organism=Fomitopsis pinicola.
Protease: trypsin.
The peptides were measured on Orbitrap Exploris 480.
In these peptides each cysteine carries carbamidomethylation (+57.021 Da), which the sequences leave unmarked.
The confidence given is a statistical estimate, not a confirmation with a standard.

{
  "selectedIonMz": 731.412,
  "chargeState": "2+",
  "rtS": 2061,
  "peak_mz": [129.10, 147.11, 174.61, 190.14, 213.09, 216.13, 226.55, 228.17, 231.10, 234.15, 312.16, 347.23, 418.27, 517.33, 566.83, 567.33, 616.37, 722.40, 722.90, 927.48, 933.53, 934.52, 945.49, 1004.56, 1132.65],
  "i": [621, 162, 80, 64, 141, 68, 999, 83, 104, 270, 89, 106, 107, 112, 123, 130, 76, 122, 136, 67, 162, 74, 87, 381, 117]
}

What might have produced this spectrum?
ETVKAESSIVALSK [99%]

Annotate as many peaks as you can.
ion	m/z
y(1) +K	147.11
y(2) +S	234.15
y(3) +L	347.23
y(4) +A	418.27
y(5) +V	517.33
y(9)	933.53
y(10) +A	1004.56
y(11) +K	1132.65
y(11)++	566.83
y(12)++ +V	616.37
b(2) +ET	231.10
b(9)	945.49
y(1)-H2O	129.10
y(2)-H2O	216.13
b(2)-H2O	213.09
b(3)-H2O	312.16
b(9)-H2O	927.48
precursor-H2O++	722.40
precursor-NH3++	722.90
internal VK	228.17
y(11)++ isotope	567.33

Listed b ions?
b2 and b9.

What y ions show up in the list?
y1, y2, y3, y4, y5, y9, y10, y11 and y12.

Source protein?
Elongation factor 2 (DAEQUDRAFT_15635, A0A165UIW9, Daedalea quercina), residues 565 to 578 (other genes whose proteins hold it: 1).

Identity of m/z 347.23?
The identity of the m/z 347.23 peak is y(3): the last 3 residues (LSK), charge 1+.